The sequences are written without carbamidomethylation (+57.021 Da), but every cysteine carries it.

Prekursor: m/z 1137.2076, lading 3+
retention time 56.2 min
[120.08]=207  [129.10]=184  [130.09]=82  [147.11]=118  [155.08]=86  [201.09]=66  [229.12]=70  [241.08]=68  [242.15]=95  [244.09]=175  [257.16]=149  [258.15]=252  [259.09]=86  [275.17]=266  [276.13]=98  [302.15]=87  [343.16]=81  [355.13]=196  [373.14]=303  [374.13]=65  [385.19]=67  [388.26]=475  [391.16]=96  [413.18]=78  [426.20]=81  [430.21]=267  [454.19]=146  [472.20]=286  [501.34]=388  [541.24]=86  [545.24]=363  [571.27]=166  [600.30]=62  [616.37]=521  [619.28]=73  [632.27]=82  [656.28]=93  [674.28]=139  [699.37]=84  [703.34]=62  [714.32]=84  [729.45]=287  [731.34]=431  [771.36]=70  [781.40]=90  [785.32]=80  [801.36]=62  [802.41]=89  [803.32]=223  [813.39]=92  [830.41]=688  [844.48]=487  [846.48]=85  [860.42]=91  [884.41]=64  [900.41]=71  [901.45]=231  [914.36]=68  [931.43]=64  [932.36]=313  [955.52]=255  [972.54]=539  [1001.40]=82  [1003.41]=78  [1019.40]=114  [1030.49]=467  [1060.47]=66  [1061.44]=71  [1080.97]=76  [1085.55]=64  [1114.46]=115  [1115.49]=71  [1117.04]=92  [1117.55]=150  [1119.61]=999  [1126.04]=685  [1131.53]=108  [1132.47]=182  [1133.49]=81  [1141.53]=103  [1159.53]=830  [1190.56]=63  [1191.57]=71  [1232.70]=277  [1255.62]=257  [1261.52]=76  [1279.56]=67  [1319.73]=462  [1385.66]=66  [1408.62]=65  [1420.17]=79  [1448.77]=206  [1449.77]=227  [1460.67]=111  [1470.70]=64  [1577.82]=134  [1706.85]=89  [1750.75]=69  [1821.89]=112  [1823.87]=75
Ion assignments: y9 = 1119.61, b10 = 1159.53, b7 = 830.41, y19^2 = 1126.04, y8 = 972.54, y5 = 616.37, y7 = 844.48, y3 = 388.26, b9 = 1030.49, y11 = 1319.73, b6 = 731.34, y4 = 501.34, int PGFQD = 545.24, int EDQ = 373.14, y6 = 729.45, int EDQV = 472.20, y10 = 1232.70, int PGFQ = 430.21, y2 = 275.17, y8-NH3 = 955.52, y2-NH3 = 258.15, b8 = 901.45, y12 13C = 1449.77, immonium F = 120.08, y12 = 1448.77, int EDQ-H2O = 355.13, y1-H2O = 129.10, int DQ = 244.09, b10-H2O^2 = 571.27, y19-H2O^2 13C = 1117.55, y2-H2O = 257.16, int PGFQDE = 674.28, y13 = 1577.82, y1 = 147.11, y15 = 1821.89, b13 = 1460.67, precursor-NH3^3 = 1131.53, b10-H2O = 1141.53, int FQ = 276.13, int FQD = 391.16, int LQ = 242.15, y19-H2O^2 = 1117.04, b7-NH3 = 813.39, y14 = 1706.85, int PGF = 302.15, int PG = 155.08, int EE = 259.09, b6-NH3 = 714.32, y1-NH3 = 130.09, b5 = 632.27, int DQV = 343.16, int DI = 229.12, int EE-H2O = 241.08, int AE = 201.09, y20^2 = 1190.56
Best candidate: MKEDQVVAEEPGFQDEEESLFQDIDLLQK
Probability: 99%
Modified residues: none | Intensity explained: 77% | Protein: Meiotic recombination protein DMC1/LIM15 homolog (DMC1, Q14565) | Protein positions: 1-29 | Organism: Homo sapiens | Neutral mass: 3408.601 Da

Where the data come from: The sample was prepared from Homo sapiens. The protease used was trypsin. Acquired with HCD fragmentation.